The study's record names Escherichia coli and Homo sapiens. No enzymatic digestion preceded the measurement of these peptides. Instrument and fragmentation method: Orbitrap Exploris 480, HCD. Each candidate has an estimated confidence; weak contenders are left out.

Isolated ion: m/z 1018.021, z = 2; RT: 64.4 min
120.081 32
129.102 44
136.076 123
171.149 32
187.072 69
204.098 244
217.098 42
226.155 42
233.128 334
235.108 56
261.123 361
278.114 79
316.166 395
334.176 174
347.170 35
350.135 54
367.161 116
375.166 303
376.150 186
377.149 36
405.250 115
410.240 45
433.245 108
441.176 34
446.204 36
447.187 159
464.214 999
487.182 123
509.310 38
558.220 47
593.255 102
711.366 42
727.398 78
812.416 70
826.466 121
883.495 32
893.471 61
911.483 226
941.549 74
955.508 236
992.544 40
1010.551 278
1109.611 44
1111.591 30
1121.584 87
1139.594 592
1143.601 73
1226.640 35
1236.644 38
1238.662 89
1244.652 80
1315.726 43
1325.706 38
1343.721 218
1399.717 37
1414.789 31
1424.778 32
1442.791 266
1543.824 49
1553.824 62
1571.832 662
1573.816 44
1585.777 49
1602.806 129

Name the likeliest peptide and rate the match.
1. FSVVPSPKVSDTVVEPYNA (0.99)

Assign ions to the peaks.
imm F = 120.081, imm Y = 136.076, y2-NH3+ = 187.072, y2+ = 204.098, b2-H2O+ = 217.098, internal-PK = 226.155, internal-PY-CO = 233.128, b2+ = 235.108, internal-PY = 261.123, internal-YN = 278.114, b3-H2O+ = 316.166, b3+ = 334.176, y3-NH3+ = 350.135, y3+ = 367.161, internal-PYN = 375.166, a4+ = 405.250, internal-PSPK = 410.240, b4+ = 433.245, y4-H2O+ = 446.204, y4-NH3+ = 447.187, y4+ = 464.214, internal-PSPKV = 509.310, y5+ = 593.255, b9+ = 941.549, b11+ = 1143.601, b12-H2O+ = 1226.640, b12+ = 1244.652, a13+ = 1315.726, b13-H2O+ = 1325.706, b13+ = 1343.721, a14+ = 1414.789, b14-H2O+ = 1424.778, b14+ = 1442.791, b15-H2O+ = 1553.824, b15+ = 1571.832, y15-NH3+ = 1585.777, y15+ = 1602.806

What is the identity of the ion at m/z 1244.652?
For m/z 1244.652, the assignment is b12+: the first 12 residues (FSVVPSPKVSDT), charge 1+.

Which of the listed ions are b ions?
b2, b3, b4, b9, b11, b12, b13, b14 and b15.

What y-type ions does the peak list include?
y2, y3, y4, y5 and y15.